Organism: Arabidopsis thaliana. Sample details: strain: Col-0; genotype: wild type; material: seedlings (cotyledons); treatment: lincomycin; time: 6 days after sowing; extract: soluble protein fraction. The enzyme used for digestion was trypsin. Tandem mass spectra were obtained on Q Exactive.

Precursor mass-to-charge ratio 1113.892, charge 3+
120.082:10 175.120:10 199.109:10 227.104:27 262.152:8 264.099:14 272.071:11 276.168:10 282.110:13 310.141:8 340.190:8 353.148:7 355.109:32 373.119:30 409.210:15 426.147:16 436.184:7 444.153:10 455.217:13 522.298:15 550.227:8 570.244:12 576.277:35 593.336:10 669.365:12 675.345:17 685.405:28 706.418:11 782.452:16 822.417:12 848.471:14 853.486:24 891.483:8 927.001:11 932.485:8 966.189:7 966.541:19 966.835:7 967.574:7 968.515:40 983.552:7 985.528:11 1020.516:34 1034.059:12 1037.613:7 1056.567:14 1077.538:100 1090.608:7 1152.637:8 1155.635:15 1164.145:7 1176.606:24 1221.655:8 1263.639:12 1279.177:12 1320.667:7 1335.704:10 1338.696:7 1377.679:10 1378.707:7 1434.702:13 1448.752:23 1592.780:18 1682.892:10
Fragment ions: 175.120 y1; 262.152 y2; 685.405 y6; 848.471 y7; 985.528 y8; 1056.567 y9; 1155.635 y10; 1682.892 y14; 891.483 y15++; 927.001 y16++; 983.552 y17++; 1034.059 y18++; 1090.608 y19++; 1164.145 y20++; 1221.655 y21++; 1279.177 y22++; 1335.704 y23++; 1448.752 y25++; 272.071 b2; 373.119 b3; 444.153 b4; 968.515 y8-NH3; 355.109 b3-H2O; 426.147 b4-H2O; 340.190 internal-PEL; 455.217 internal-PELD; 570.244 internal-PELDD; 120.082 imm. F
Best hit: (pyro)-QC(cam)TAPELDDFLTLAVYNHIVAHYPINVSR (99%)
Mods: cyclisation to pyroglutamate on the N-terminus and carbamidomethylation on C2 | Monoisotopic mass: 3338.6394 Da | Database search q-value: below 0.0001 | Measured neutral mass: 3338.654 Da